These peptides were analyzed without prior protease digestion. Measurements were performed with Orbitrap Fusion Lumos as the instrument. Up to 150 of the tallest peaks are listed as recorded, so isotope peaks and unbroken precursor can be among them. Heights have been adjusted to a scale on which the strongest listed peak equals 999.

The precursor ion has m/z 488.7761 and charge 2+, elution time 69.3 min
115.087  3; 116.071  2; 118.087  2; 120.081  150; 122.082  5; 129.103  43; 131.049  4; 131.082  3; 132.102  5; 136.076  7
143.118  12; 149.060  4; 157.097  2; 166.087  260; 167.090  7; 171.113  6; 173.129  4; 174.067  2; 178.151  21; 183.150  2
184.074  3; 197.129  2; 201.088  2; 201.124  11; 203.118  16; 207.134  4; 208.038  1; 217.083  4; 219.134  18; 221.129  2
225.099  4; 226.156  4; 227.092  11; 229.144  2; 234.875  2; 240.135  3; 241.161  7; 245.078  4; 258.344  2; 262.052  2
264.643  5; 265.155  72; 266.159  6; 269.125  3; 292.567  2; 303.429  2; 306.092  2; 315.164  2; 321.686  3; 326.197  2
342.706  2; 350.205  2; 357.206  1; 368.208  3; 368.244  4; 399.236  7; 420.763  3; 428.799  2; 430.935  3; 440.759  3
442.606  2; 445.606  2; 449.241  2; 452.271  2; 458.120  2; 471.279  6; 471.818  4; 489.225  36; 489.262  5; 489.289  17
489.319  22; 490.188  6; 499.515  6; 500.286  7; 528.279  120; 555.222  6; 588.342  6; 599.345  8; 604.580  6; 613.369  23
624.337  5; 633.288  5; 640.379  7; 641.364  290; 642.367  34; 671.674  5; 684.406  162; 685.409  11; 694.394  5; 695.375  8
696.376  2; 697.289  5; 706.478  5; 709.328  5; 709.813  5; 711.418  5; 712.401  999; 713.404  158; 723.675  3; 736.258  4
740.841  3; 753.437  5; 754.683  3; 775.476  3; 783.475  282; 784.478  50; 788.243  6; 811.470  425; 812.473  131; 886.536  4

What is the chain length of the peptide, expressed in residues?
It has 8 residues.

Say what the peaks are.
712.401: b6
811.470: b7
641.364: b5
783.475: a7
166.087: y1
684.406: a6
713.404: b6 M+1
120.081: immonium F
812.473: b7 M+1
528.279: b4
265.155: y2
784.478: a7 M+1
642.367: b5 M+1
613.369: a5
143.118: int AV-CO
685.409: a6 M+1
695.375: b6-NH3
500.286: a4
399.236: b3
167.090: y1 M+1
266.159: y2 M+1
171.113: int AV
624.337: b5-NH3
694.394: b6-H2O
264.643: b4++
269.125: b2-NH3
696.376: b6-NH3 M+1

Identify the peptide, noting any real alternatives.
RELELAVF
Match probability: 0.98

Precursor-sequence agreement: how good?
Computed m/z 488.7767, giving -1.3 ppm error.